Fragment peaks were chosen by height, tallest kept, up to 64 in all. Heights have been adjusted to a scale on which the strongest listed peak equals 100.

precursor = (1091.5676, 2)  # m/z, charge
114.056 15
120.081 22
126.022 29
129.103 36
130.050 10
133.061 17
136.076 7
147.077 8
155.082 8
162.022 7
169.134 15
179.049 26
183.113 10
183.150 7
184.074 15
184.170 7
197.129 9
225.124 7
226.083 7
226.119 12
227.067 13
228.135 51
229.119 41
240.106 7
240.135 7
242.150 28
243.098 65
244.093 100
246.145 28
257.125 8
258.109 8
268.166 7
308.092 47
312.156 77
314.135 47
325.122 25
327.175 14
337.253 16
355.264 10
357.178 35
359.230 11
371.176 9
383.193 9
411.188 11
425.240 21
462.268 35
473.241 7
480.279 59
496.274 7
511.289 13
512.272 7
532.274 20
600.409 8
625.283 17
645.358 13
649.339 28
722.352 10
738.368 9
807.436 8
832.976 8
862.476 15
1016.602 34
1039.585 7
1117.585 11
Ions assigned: 246.145 y2 +QV, 359.230 y3 +L, 600.409 y5 +KI, 114.056 b1 +[+42.0106]-A, 243.098 b2 +E, 314.135 b3 +A, 411.188 b4 +P, 625.283 b6 +VD, 738.368 b7 +L, 228.135 y2-H2O, 229.119 y2-NH3, 383.193 a4
Best match: [+42.0106]-AEAPVDLSTGDNLEQKILQV
ID confidence: 90%
Competing matches: none found
Monoisotopic mass: 2181.1165 Da | Mass error: +1.9 ppm | Measured neutral mass: 2181.121 Da | Order not shown by the fragments: V5-D6, S8-Q15, K16-I17, Q19-V20

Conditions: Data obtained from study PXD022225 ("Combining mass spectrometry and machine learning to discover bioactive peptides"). Organism(s): Mus musculus. The peptides were measured without protease digestion. Tandem mass spectra were obtained by HCD.